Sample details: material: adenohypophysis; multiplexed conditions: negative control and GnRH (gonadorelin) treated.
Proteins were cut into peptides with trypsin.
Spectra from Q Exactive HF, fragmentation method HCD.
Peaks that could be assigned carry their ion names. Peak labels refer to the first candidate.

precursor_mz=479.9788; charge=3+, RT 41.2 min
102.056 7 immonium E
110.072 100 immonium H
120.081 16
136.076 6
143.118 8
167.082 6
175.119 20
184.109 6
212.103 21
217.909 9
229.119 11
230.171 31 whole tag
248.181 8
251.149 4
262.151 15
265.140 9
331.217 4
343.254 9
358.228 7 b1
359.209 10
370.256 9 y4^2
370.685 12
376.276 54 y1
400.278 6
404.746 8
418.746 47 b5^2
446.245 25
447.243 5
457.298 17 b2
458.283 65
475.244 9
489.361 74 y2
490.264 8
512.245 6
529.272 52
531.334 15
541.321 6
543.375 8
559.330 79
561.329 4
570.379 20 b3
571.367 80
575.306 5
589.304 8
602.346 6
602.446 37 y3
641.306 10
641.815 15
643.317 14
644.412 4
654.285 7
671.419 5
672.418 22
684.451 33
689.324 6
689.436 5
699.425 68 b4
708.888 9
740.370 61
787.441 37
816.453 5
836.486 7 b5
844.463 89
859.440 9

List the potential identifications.
(+229.16)-QVLEHLLK(+229.16)
Probability: 99%

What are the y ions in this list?
y1, y2, y3 and y4.